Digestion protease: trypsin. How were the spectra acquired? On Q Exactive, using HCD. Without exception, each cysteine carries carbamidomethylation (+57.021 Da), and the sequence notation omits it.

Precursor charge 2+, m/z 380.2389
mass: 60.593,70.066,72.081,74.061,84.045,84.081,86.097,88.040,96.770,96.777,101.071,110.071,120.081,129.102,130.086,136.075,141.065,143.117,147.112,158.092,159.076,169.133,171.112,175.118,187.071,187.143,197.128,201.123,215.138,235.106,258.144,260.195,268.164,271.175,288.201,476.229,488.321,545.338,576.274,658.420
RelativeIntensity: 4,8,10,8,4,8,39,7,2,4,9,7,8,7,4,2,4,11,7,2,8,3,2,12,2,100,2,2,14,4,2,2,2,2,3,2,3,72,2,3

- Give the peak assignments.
  175.118 y1
288.201 y2
488.321 y4
545.338 y5
658.420 y6
215.138 b2
158.092 y1-NH3
271.175 y2-NH3
197.128 b2-H2O
74.061 a1
187.143 a2
143.117 internal LG-CO
171.112 internal LG
201.123 internal SL
258.144 internal LGS
86.097 immonium L/I

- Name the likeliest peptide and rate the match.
  TLGSLLR (probable)

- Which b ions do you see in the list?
  b2.

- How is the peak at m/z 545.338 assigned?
  The peak at m/z 545.338 comes from y5, that is, the last 5 residues (GSLLR), charge 1+.

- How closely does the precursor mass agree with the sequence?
  The m/z should be 380.2398 in theory, so the error is -2.4 ppm.